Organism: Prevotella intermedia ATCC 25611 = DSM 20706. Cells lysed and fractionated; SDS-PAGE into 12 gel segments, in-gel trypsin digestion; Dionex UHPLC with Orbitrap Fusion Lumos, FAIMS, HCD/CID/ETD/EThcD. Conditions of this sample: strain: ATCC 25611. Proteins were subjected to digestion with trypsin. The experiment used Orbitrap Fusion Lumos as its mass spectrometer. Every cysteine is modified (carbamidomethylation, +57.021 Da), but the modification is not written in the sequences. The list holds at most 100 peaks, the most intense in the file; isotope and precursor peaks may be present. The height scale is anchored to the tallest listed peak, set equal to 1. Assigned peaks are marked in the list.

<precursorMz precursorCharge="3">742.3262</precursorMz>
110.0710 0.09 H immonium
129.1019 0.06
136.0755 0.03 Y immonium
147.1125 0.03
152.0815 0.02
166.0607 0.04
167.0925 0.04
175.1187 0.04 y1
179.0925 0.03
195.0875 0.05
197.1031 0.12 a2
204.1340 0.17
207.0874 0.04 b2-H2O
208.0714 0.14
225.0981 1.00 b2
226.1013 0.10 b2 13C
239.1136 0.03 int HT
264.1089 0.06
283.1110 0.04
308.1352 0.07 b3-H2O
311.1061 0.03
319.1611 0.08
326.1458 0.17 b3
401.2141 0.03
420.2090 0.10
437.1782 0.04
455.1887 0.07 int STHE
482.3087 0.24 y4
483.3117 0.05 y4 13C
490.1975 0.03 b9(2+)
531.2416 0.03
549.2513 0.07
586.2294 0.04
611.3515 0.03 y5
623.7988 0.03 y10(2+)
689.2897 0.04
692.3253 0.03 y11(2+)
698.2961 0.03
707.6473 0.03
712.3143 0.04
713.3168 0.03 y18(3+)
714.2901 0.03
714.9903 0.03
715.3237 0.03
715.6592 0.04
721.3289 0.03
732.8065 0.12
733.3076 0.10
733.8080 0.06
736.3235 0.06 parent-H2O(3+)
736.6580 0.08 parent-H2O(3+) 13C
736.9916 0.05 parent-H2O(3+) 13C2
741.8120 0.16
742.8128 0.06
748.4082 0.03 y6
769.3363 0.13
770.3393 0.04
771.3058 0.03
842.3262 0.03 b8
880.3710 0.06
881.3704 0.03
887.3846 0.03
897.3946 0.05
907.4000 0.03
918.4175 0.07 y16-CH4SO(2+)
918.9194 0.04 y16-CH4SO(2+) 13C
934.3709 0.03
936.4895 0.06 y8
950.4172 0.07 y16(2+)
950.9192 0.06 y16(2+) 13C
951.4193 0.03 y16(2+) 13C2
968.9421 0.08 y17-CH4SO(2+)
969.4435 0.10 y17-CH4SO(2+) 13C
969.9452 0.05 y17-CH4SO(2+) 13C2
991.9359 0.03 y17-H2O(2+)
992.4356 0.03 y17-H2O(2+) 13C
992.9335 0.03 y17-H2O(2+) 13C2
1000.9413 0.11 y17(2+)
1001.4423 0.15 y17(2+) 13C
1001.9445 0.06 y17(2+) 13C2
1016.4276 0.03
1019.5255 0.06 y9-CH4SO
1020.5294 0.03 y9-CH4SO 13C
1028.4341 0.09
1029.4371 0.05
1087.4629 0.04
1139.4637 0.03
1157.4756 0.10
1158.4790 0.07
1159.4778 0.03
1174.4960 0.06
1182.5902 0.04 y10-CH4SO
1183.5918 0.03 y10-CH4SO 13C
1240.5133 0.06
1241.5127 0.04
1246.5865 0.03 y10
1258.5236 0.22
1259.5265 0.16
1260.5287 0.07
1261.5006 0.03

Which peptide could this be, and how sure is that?
SHTSNDEAHYM(+15.99)STHEPPIR - 0.99
Probably mixed in: M(+15.99)YSAENQDEPER [z=2] - b2 311.1061, y3 401.2141, y7 887.3846, y8 1016.4276, y9 1087.4629, y10 1174.4960